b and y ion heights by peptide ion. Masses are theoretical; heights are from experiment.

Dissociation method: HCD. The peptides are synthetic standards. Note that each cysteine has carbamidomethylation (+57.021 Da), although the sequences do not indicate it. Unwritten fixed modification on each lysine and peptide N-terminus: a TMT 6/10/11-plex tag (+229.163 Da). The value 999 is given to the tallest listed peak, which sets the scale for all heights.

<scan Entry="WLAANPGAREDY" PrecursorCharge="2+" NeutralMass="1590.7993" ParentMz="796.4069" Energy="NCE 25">
<mz_array>182.081 297.108 416.250 529.334 583.835 600.371 648.357 671.408 705.870 785.451 807.363 921.406 992.443 1010.562 1063.480 1176.564</mz_array>
<intensity_array>20 10 220 160 80 110 70 90 999 240 130 40 50 20 100 90</intensity_array>
<ann>"y_1" "y_2" "b_1" "b_2" "b_9(2+)" "b_3" "b_10(2+)" "b_4" "b_11(2+)" "b_5" "y_7" "y_8" "y_9" "b_8" "y_10" "y_11"</ann>
</scan>

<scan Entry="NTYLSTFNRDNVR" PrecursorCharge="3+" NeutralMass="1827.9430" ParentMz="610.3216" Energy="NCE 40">
<mz_array>175.119 274.187 330.183 344.213 387.204 388.230 445.261 460.738 503.257 511.262 608.324 611.320 663.854 692.852 743.376 778.389 808.440 827.923 909.488</mz_array>
<intensity_array>769 110 40 260 30 669 869 40 250 40 999 50 60 90 110 220 190 140 80</intensity_array>
<ann>"y_1" "y_2" "y_5(2+)" "b_1" "y_6(2+)" "y_3" "b_2" "y_7(2+)" "y_4" "y_8(2+)" "b_3" "y_10(2+)" "b_9(2+)" "y_11(2+)" "y_12(2+)" "b_11(2+)" "b_5" "b_12(2+)" "b_6"</ann>
</scan>

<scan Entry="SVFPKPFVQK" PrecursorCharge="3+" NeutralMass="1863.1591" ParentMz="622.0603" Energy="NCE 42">
<mz_array>317.202 376.276 416.271 504.334 509.328 563.339 602.895 603.403 631.389 651.421 660.392 680.923 724.955 744.953 750.471 774.489 847.524 1301.835</mz_array>
<intensity_array>639 480 709 460 400 759 70 340 170 370 20 70 140 30 150 30 999 50</intensity_array>
<ann>"b_1" "y_1" "b_2" "y_2" "b_5(2+)" "b_3" "y_6(2+)" "y_3" "b_7(2+)" "y_7(2+)" "b_4" "b_8(2+)" "y_8(2+)" "b_9(2+)" "y_4" "y_9(2+)" "y_5" "y_7"</ann>
</scan>